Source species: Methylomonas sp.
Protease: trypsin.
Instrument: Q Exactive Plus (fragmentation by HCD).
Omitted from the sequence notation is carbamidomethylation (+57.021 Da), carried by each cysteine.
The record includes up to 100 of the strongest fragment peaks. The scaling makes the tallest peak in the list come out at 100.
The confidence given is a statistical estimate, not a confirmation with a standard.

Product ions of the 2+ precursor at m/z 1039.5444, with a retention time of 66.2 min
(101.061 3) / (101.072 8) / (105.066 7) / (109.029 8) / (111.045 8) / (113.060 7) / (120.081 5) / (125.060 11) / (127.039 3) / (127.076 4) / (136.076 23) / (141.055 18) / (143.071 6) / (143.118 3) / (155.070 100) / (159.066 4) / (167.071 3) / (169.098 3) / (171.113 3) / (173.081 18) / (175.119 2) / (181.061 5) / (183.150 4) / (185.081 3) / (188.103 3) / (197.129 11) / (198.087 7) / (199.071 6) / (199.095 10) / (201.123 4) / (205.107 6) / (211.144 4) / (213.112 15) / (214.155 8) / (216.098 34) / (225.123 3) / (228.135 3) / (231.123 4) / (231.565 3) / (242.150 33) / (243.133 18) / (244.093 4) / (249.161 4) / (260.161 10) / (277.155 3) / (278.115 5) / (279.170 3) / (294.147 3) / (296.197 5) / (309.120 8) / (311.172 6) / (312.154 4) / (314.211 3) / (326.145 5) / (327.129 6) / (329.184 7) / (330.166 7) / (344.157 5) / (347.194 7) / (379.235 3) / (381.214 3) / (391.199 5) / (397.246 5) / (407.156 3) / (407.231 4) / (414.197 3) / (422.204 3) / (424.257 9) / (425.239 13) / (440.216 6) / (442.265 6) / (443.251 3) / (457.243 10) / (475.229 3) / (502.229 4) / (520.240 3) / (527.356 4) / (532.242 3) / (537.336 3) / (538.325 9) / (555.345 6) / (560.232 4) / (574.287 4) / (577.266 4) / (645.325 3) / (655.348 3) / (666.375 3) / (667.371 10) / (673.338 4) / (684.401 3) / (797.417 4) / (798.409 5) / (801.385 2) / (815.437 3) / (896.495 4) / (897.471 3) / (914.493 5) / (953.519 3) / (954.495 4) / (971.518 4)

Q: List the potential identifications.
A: QLSLIEMVGLENYLQSQI
Probability correct: 99%

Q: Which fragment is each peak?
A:
y2: 260.161
y3: 347.194
b2: 242.150
b3: 329.184
b4: 442.265
b5: 555.345
b6: 684.401
b7: 815.437
b8: 914.493
b9: 971.518
y2-NH3: 243.133
y3-NH3: 330.166
y4-H2O: 457.243
b2-NH3: 225.123
b3-H2O: 311.172
b3-NH3: 312.154
b4-H2O: 424.257
b4-NH3: 425.239
b5-H2O: 537.336
b5-NH3: 538.325
b6-H2O: 666.375
b6-NH3: 667.371
b7-H2O: 797.417
b7-NH3: 798.409
b8-H2O: 896.495
b8-NH3: 897.471
b9-H2O: 953.519
b9-NH3: 954.495
a1: 101.072
a2: 214.155
a5: 527.356
LSL-H2O internal: 296.197
LSL internal: 314.211
QSQ-H2O internal: 326.145
QSQ internal: 344.157
NYL internal: 391.199
ENY internal: 407.156
GLEN internal: 414.197
SLIE internal: 443.251
LENY internal: 520.240
imm(Y): 136.076

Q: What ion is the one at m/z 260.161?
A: m/z: 260.161 | Ion: y2 | Description: the last 2 residues (QI), charge 1+

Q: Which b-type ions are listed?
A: b2, b3, b4, b5, b6, b7, b8 and b9.

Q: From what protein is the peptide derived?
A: Bacterioferritin (A1356_03485, A0A177NRT3, Methylomonas koyamae), residues 138 to 155.

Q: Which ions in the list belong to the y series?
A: y2 and y3.